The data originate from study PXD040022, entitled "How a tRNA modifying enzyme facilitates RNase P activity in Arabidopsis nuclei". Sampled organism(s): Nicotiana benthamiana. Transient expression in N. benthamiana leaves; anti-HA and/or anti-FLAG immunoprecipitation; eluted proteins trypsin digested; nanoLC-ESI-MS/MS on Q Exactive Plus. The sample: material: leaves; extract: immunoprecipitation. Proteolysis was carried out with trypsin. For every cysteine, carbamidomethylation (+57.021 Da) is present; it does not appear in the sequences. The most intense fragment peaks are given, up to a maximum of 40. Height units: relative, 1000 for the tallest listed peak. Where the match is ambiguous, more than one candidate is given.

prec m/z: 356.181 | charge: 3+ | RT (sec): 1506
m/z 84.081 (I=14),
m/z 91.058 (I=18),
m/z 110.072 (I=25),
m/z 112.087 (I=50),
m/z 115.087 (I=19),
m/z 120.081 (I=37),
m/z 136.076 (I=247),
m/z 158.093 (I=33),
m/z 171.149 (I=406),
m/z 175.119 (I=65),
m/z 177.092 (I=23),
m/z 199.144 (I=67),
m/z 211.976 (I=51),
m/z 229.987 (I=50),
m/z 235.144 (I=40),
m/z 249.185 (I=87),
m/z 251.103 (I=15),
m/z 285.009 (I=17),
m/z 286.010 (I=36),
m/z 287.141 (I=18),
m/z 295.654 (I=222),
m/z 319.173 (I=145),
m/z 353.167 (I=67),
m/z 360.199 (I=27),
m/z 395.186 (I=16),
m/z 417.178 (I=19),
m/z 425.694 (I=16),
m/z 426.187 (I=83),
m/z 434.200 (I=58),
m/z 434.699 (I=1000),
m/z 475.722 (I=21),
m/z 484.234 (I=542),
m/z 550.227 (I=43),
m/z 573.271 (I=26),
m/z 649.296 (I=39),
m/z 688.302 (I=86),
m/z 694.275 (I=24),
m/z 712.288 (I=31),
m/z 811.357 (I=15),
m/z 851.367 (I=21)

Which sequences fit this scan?
VVYDRDSGR
Estimated confidence: 0.99

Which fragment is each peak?
  434.699 y7(2+)
  484.234 y8(2+)
  171.149 a2
  136.076 immonium Y
  295.654 y5(2+)
  319.173 y3
  688.302 y6-NH3
  426.187 y7-NH3(2+)
  353.167 y6(2+)
  199.144 b2
  175.119 y1
  434.200 y4
  112.087 immonium R-NH3
  550.227 int. YDRD
  158.093 y1-NH3
  573.271 y5-NH3
  851.367 y7-NH3
  475.722 y8-NH3(2+)
  287.141 y5-NH3(2+)
  425.694 y7-H2O(2+)

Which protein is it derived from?
29 kDa ribonucleoprotein A, chloroplastic (Q08935, Nicotiana sylvestris), residues 219 to 227; the same sequence is also encoded elsewhere (other genes: 7).

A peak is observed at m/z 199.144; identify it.
You are looking at b2 at m/z 199.144, which corresponds to the first 2 residues (VV), charge 1+.

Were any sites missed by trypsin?
1 missed: after R5.